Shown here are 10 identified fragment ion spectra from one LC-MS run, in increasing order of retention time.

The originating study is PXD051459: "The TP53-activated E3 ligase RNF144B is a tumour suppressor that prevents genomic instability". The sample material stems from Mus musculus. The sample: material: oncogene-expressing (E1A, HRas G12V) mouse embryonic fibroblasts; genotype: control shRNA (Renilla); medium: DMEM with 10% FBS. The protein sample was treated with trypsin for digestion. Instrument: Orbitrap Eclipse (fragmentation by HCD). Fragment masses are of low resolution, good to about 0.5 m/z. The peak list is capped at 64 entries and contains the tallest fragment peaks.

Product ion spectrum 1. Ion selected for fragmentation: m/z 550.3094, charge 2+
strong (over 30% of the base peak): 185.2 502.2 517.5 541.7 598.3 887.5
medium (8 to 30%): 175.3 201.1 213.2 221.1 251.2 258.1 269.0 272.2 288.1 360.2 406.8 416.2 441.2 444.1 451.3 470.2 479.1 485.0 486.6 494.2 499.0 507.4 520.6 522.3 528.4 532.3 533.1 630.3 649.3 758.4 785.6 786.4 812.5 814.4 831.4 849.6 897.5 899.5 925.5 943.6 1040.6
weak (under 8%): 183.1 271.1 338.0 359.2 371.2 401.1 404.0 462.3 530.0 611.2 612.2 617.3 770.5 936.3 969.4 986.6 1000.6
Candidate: VIEQITGSPR
Confidence: confident, 99%
Not ruled out: nothing close
Calculated mass: 1098.6033 Da | Share of listed intensity explained: 37% | Cleavages seen: 9 of 9 | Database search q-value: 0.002 | Protein: RPA-related protein RADX (Radx, Q8C779) | Protein's organism: Mus musculus
Peak identities: 185.2 = a2 | 213.2 = b2 | 272.2 = y2 | 359.2 = y3 | 416.2 = y4 | 470.2 = b4 | 517.5 = y5 | 541.7 = p-H2O++ | 630.3 = y6 | 758.4 = y7 | 887.5 = y8 | 897.5 = a9 | 925.5 = b9 | 1000.6 = y9

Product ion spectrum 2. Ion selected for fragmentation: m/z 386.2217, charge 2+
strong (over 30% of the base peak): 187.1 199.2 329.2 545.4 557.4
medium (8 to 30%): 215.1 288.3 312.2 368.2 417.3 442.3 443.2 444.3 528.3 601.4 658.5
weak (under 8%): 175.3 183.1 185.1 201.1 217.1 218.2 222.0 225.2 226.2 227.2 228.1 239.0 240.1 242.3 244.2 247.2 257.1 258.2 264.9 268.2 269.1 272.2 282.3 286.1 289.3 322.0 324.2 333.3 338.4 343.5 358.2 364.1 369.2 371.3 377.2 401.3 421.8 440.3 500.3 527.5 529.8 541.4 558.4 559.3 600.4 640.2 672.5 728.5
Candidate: ITDLGPR
Confidence: fairly confident, 95%
Not ruled out: nothing close
Calculated mass: 770.4287 Da | Share of listed intensity explained: 45% | Cleavages seen: 5 of 6 | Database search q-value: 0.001
Peak identities: 187.1 = a2 | 215.1 = b2 | 272.2 = y2 | 312.2 = b3-H2O or y3-NH3 | 329.2 = y3 | 442.3 = y4 | 443.2 = b4 | 500.3 = b5 | 557.4 = y5 | 558.4 = y5 13C | 658.5 = y6

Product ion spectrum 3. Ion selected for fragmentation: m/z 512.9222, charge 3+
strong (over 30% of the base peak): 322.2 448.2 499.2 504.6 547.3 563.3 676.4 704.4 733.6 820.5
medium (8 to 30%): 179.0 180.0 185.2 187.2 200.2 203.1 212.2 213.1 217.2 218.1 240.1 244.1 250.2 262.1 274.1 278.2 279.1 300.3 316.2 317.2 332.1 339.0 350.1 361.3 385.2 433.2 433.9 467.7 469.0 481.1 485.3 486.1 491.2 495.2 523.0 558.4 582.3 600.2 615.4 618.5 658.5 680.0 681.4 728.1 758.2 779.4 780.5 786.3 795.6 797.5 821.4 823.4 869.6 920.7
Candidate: ETASQTVSGEVSSVR
Confidence: confident, 99%
Not ruled out: nothing close
Calculated mass: 1535.7427 Da | Share of listed intensity explained: 34% | Cleavages seen: 8 of 14 | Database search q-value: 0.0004 | Protein: Serine/threonine-protein phosphatase 4 regulatory subunit 2 (Ppp4r2, Q0VGB7) | Protein's organism: Mus musculus
Peak identities: 203.1 = a2 | 274.1 = y2 or a3 | 361.3 = y3 | 448.2 = y4 | 499.2 = b5-H2O | 547.3 = y5 | 618.5 = y12++ | 676.4 = y6 | 704.4 = y14++ | 733.6 = y7 | 820.5 = y8 | 821.4 = y8 13C

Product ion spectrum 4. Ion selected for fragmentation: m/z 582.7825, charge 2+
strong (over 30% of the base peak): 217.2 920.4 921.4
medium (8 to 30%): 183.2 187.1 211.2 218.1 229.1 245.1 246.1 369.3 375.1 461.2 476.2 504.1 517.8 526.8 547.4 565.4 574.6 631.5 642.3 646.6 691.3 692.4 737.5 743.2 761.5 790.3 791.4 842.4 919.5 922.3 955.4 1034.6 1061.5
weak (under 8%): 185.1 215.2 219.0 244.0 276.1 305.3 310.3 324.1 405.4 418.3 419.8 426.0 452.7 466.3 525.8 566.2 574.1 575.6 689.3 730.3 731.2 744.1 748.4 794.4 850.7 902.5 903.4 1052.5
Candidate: LMESLDAETR
Confidence: confident, 99%
Not ruled out: nothing close
Calculated mass: 1163.5492 Da | Share of listed intensity explained: 25% | Cleavages seen: 6 of 9 | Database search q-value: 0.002 | Protein: Mitochondrial intermediate peptidase (Mipep, A6H611) | Protein's organism: Mus musculus
Peak identities: 217.2 = a2 | 245.1 = b2 | 276.1 = y2 | 405.4 = y3 | 461.2 = b4 | 476.2 = y4 | 689.3 = b6 | 791.4 = y7 | 902.5 = y8-H2O | 903.4 = y8-NH3 | 920.4 = y8

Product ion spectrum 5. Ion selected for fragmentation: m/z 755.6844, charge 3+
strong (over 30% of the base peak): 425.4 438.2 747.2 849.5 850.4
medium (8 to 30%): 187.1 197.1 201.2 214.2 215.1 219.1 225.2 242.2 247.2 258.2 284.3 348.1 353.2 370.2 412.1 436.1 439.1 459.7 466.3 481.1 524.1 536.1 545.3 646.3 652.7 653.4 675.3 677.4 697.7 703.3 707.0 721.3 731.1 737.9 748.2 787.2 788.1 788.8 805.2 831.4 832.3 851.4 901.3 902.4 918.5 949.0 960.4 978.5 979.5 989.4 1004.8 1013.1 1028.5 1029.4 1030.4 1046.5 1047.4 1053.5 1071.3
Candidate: QLQC[Carbamidomethyl]C[Carbamidomethyl]DLAGLQEPGEQPGHK
Confidence: confident, 99%
Not ruled out: nothing close
Calculated mass: 2264.0314 Da | Share of listed intensity explained: 40% | Cleavages seen: 10 of 19 | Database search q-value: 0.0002 | Protein: tRNA (guanine-N(7)-)-methyltransferase non-catalytic subunit WDR4 (Wdr4, Q9EP82) | Protein's organism: Mus musculus
Peak identities: 214.2 = a2 | 225.2 = b2-NH3 | 242.2 = b2 | 284.3 = y2 | 353.2 = b3-NH3 | 370.2 = b3 | 425.4 = y8++ | 438.2 = y4 | 439.1 = y4 13C | 731.1 = y14++ | 831.4 = y8-H2O | 849.5 = y8 | 918.5 = b7 | 978.5 = y9 | 979.5 = y9 13C | 989.4 = b8 | 1046.5 = b9 | 1047.4 = b9 13C

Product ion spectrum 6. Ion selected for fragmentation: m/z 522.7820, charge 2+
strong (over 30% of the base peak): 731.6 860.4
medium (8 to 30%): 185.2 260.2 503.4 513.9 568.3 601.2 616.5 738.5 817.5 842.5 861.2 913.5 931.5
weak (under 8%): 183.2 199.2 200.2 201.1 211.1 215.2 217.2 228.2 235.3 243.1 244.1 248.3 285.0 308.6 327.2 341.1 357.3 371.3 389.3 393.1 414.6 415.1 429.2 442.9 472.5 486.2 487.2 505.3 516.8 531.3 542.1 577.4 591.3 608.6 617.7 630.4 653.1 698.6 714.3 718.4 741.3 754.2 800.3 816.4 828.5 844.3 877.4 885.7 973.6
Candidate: ALEDINELK
Confidence: confident, 99%
Not ruled out: nothing close
Calculated mass: 1043.5499 Da | Share of listed intensity explained: 44% | Cleavages seen: 7 of 8 | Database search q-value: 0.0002 | Protein: E3 ubiquitin-protein ligase RNF213 (Rnf213, E9Q555) | Protein's organism: Mus musculus
Peak identities: 185.2 = b2 | 260.2 = y2 | 371.3 = y3-H2O | 389.3 = y3 | 429.2 = b4 | 503.4 = y4 | 513.9 = p-H2O++ | 616.5 = y5 | 731.6 = y6 | 842.5 = y7-H2O | 860.4 = y7 | 973.6 = y8

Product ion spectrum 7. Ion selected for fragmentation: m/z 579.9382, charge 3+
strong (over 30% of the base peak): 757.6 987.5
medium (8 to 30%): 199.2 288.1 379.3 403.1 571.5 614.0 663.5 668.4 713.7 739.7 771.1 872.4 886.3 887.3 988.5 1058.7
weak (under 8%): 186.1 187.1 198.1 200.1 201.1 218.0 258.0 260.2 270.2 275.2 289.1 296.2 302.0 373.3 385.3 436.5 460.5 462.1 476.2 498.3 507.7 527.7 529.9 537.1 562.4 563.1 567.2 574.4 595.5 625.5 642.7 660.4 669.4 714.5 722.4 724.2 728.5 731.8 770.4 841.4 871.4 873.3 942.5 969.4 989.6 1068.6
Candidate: LPAC[Carbamidomethyl]EAEDLATYEQK
Confidence: fairly confident, 90%
Not ruled out: nothing close
Calculated mass: 1736.7927 Da | Share of listed intensity explained: 12% | Cleavages seen: 4 of 14 | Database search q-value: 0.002 | Protein: Small ribosomal subunit protein mS27 (Mrps27, Q8BK72) | Protein's organism: Mus musculus
Peak identities: 571.5 = b5 | 668.4 = y5 | 669.4 = y5 13C | 722.4 = y6-NH3 | 739.7 = y6 | 886.3 = b8 | 887.3 = b8 13C

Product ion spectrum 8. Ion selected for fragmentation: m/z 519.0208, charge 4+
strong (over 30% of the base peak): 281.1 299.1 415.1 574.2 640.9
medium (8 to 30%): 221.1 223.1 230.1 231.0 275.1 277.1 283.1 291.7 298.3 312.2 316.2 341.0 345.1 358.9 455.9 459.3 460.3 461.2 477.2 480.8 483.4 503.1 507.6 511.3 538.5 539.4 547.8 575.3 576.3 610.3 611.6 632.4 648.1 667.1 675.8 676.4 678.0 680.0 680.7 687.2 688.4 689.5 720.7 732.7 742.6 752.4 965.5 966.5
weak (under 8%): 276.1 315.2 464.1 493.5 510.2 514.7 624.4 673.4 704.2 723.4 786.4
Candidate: DSHGNVIENAHLLTLFHR
Confidence: confident, 99%
Not ruled out: nothing close
Calculated mass: 2072.0552 Da | Share of listed intensity explained: 15% | Cleavages seen: 8 of 17 | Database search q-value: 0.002 | Protein: DNA excision repair protein ERCC-5 (Ercc5, P35689) | Protein's organism: Mus musculus
Peak identities: 312.2 = y2 | 459.3 = y3 | 460.3 = y3 13C | 511.3 = b5 | 514.7 = p-H2O++++ | 610.3 = b6 | 624.4 = y16+++ | 673.4 = y5 | 675.8 = y11++ | 723.4 = b7 | 732.7 = y12++ | 786.4 = y6

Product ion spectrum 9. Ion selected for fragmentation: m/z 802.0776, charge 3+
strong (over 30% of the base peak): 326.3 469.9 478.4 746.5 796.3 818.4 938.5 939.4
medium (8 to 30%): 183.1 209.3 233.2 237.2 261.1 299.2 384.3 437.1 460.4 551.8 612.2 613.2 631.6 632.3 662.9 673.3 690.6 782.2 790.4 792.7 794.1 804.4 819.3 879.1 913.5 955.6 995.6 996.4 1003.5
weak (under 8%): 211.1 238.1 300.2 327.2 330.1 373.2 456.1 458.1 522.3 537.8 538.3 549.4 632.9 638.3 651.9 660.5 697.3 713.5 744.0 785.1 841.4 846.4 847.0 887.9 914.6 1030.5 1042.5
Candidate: RFSVSLQHFC[Carbamidomethyl]GGDLSTPIQVR
Confidence: confident, 99%
Not ruled out: nothing close
Calculated mass: 2403.2117 Da | Share of listed intensity explained: 47% | Cleavages seen: 9 of 20 | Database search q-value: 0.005 | Protein: Copine-1 (Cpne1, Q8C166) | Protein's organism: Mus musculus
Peak identities: 373.2 = b3-H2O | 384.3 = y3-H2O | 478.4 = b8++ | 551.8 = b9++ | 612.2 = y5 | 632.3 = b10++ | 660.5 = b11++ | 673.3 = b6-NH3 | 690.6 = b6 | 713.5 = y6 | 746.5 = b13++ | 790.4 = a7 | 794.1 = y14++ or b14-H2O++ | 796.3 = p-H2O+++ | 818.4 = b7 | 819.3 = b7 13C | 846.4 = b15++ | 913.5 = y8 | 938.5 = b8-NH3 | 939.4 = b8-NH3 13C | 955.6 = b8

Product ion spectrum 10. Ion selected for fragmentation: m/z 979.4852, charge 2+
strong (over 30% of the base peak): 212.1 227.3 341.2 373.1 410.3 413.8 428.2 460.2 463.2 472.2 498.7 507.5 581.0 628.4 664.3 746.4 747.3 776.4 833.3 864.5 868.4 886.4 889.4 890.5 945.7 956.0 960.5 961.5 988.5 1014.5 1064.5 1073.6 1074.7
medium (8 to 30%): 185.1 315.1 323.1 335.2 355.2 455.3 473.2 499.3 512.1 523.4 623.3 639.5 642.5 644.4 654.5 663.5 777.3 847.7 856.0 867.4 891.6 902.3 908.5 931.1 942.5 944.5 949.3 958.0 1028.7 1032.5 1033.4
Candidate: NPESITNEIALLEAQC[Carbamidomethyl]R
Confidence: confident, 99%
Not ruled out: nothing close
Calculated mass: 1956.9575 Da | Share of listed intensity explained: 24% | Cleavages seen: 9 of 16 | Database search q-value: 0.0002 | Protein: Structural maintenance of chromosomes protein 4 (Smc4, Q8CG47) | Protein's organism: Mus musculus
Peak identities: 212.1 = b2 | 323.1 = b3-H2O | 335.2 = y2 | 341.2 = b3 | 428.2 = b4 | 463.2 = y3 | 776.4 = y6 | 867.4 = b8-H2O | 889.4 = y7 | 942.5 = y8-H2O | 960.5 = y8 | 961.5 = y8 13C | 1073.6 = y9